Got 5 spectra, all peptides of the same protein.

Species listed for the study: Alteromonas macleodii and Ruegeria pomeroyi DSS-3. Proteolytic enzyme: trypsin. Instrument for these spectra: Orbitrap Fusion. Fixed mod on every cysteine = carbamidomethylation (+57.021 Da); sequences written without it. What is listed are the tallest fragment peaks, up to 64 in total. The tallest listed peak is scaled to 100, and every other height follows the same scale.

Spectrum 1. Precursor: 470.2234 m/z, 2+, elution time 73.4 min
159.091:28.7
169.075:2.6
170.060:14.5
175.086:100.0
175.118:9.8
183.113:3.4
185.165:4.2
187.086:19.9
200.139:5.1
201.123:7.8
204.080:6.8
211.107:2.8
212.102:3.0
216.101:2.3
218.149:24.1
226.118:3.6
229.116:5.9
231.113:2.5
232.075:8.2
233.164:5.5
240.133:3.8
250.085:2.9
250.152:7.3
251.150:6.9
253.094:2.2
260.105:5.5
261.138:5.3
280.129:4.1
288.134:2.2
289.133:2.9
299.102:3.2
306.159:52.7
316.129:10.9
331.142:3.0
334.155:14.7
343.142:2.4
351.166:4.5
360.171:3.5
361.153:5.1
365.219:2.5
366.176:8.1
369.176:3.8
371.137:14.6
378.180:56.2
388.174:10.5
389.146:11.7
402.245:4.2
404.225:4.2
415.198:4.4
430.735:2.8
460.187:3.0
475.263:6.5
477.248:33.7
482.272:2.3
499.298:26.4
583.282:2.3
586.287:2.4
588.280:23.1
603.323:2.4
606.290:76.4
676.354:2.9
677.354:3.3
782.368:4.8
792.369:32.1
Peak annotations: 218.149: y2; 378.180: y3; 477.248: y4; 606.290: y5; 792.369: y6; 334.155: b2; 200.139: y2-H2O; 201.123: y2-NH3; 360.171: y3-H2O; 361.153: y3-NH3; 588.280: y5-H2O; 388.174: y6-NH3++; 306.159: a2; 204.080: internal-CA-CO; 211.107: internal-EV-H2O; 229.116: internal-EV; 232.075: internal-CA; 260.105: internal-VC; 288.134: internal-WE-CO; 316.129: internal-WE; 331.142: internal-VCA; 371.137: internal-EVC-H2O; 389.146: internal-EVC; 415.198: internal-WEV; 460.187: internal-EVCA; 159.091: imm(W)
Match: FWEVCAK
Reliability: near certain, 99%

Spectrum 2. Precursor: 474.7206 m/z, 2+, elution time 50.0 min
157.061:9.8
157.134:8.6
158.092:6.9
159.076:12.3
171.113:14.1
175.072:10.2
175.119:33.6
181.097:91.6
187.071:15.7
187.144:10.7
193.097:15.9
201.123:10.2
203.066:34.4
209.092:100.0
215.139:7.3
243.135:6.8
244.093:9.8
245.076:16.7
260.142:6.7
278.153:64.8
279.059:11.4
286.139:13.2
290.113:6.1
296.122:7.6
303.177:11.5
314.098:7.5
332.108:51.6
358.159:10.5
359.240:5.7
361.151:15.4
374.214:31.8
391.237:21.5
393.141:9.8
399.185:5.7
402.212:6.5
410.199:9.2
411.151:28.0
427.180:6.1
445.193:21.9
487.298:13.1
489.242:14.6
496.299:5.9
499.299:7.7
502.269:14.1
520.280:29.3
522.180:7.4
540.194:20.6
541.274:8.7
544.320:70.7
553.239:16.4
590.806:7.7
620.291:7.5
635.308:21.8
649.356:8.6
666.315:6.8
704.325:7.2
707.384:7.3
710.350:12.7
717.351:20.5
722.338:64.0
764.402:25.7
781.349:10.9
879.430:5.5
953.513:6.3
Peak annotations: 278.153: y2; 391.237: y3; 520.280: y4; 635.308: y5; 722.338: y6; 410.199: y7++; 260.142: y2-H2O; 374.214: y3-NH3; 502.269: y4-H2O; 704.325: y6-H2O; 209.092: b2-H2O; 296.122: b3-H2O; 411.151: b4-H2O; 540.194: b5-H2O; 286.139: a3; 314.098: internal-SDE-H2O; 332.108: internal-SDE; 358.159: internal-DEL; 445.193: internal-SDEL
Match: EPSDELMK
Reliability: near certain, 99%

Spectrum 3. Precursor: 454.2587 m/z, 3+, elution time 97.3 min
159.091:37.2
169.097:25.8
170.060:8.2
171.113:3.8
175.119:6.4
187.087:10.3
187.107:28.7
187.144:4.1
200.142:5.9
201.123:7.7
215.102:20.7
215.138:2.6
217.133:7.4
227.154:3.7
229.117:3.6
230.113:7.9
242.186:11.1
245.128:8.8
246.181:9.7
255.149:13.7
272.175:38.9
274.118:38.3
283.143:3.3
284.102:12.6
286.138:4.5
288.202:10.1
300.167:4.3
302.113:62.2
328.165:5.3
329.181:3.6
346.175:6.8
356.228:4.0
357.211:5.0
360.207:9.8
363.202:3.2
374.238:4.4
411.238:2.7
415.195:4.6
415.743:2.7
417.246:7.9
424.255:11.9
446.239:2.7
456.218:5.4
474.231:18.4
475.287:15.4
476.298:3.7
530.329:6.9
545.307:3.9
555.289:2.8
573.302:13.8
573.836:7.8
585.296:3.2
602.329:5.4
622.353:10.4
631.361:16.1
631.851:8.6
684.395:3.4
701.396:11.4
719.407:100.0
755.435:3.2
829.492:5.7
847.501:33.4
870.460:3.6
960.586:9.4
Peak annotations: 246.181: y2; 374.238: y3; 475.287: y4; 622.353: y5; 719.407: y6; 360.207: y6++; 847.501: y7; 424.255: y7++; 960.586: y8; 573.836: y9++; 215.102: b2; 356.228: y3-H2O; 357.211: y3-NH3; 701.396: y6-H2O; 829.492: y7-H2O; 415.743: y7-NH3++; 187.107: a2; 217.133: internal-PF-CO; 230.113: internal-TQ; 242.186: internal-IK; 245.128: internal-PF; 272.175: internal-WI-CO; 274.118: internal-DW-CO; 300.167: internal-WI; 302.113: internal-DW; 328.165: internal-PFT-H2O; 329.181: internal-TQV; 346.175: internal-PFT; 415.195: internal-DWI; 474.231: internal-PFTQ; 573.302: internal-PFTQV; 159.091: imm(W)
Match: VDWIKPFTQVK
Reliability: near certain, 99%

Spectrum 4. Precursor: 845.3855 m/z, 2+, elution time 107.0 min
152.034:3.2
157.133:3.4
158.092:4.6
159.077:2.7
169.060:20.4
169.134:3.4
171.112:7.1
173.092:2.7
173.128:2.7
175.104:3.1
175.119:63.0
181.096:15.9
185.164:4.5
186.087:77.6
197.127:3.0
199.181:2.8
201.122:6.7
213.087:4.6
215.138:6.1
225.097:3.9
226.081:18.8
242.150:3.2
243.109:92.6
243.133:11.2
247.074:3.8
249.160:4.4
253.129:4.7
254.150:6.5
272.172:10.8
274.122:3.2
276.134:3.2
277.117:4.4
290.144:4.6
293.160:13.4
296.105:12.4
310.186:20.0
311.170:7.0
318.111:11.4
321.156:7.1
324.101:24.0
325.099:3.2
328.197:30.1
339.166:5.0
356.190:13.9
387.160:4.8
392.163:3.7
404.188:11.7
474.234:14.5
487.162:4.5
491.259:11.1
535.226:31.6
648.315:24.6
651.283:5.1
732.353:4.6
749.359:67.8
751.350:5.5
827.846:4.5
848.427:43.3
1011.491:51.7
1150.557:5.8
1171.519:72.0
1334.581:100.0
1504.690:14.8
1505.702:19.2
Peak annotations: 175.119: y1; 290.144: y2; 404.188: y3; 535.226: y4; 648.315: y5; 749.359: y6; 848.427: y7; 1011.491: y8; 1171.519: y9; 1334.581: y10; 1504.690: y12; 186.087: b2; 243.109: b3; 356.190: b4; 387.160: y3-NH3; 169.060: b2-NH3; 225.097: b3-H2O; 226.081: b3-NH3; 339.166: b4-NH3; 158.092: a2; 328.197: a4; 171.112: internal-GI; 173.128: internal-VT-CO; 197.127: internal-TL-H2O; 201.122: internal-VT; 215.138: internal-TL; 296.105: internal-YC-CO; 324.101: internal-YC; 487.162: internal-YCY; 1505.702: y12 M+1
Match: GQGIYCYVTLMNDR
Reliability: near certain, 99%

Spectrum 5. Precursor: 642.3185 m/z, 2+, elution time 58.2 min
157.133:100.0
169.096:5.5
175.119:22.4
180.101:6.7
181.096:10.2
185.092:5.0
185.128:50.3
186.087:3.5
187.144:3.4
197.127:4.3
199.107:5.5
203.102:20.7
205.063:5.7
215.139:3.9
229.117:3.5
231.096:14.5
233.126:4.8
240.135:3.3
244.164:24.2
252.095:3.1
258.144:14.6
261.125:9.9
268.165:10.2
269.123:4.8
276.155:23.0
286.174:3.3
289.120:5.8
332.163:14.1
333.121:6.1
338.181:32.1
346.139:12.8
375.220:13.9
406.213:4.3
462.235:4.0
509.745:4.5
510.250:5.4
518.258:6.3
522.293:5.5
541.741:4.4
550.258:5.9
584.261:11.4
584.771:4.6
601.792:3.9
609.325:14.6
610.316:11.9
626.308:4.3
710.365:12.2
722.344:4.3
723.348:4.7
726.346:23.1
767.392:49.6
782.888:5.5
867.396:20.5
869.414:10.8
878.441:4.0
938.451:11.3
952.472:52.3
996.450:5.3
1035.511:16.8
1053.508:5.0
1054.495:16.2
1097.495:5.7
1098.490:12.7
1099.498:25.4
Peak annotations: 276.155: y2; 375.220: y3; 522.293: y4; 609.325: y5; 710.365: y6; 767.392: y7; 952.472: y9; 1099.498: y10; 550.258: y10++; 185.128: b2; 332.163: b3; 258.144: y2-H2O; 1035.511: y10-CH4SO; 518.258: y10-CH4SO++; 541.741: y10-NH3++; 268.165: b3-CH4SO; 157.133: a2; 610.316: prec-CH4SO++; 186.087: internal-GQ; 205.063: internal-M[Oxidation]G; 229.117: internal-VE; 261.125: internal-LM[Oxidation]; 333.121: internal-M[Oxidation]GQ
Match: ALM[Oxidation]GQGTSFVEK
Reliability: near certain, 99%
Another precursor seems to contribute: AITEGGYQSMPK [z=2] - 244.164: y2; 286.174: b3; 462.235: y4; 867.396: y8; 996.450: y9; 1097.495: y10

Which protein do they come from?
Acetyl-coenzyme A synthetase (acs, Q5LSF5, Ruegeria pomeroyi).

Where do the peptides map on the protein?
VDWIKPFTQVK (51-61), FWEVCAK (346-352), ALMGQGTSFVEK (367-378), GQGIYCYVTLMNDR (562-575), EPSDELMK (576-583).

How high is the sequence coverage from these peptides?
8% (52 of 654 residues).